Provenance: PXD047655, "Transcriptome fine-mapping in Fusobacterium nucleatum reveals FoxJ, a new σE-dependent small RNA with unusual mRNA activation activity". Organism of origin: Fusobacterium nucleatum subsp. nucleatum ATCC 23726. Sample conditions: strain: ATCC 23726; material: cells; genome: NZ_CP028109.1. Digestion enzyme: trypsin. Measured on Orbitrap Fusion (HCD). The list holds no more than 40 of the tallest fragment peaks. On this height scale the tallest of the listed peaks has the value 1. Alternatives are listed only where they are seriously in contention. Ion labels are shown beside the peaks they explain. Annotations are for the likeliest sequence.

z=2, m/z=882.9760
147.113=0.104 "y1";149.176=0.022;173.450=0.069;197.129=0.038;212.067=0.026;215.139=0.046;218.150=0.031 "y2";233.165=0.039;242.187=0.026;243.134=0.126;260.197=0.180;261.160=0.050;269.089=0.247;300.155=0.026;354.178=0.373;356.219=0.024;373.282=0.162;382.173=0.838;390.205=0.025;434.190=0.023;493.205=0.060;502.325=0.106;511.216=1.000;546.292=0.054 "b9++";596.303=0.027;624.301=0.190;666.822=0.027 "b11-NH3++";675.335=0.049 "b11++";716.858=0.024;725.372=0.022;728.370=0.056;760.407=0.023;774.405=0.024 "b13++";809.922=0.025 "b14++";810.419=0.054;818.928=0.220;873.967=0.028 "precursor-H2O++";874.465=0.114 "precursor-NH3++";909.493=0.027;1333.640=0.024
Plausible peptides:
  RNAFAFLRDEEVVAK, 0.90
PTMs: none
Chemical formula: C79H125N23O23
Calculated mass: 1763.9319 Da
Explained intensity: 10%
Cleavages seen: 4 of 14
Protein: Large ribosomal subunit protein bL17 (rplQ, Q8RE45)
Location: 64-78
Organism: Fusobacterium nucleatum
Observed mass: 1763.937 Da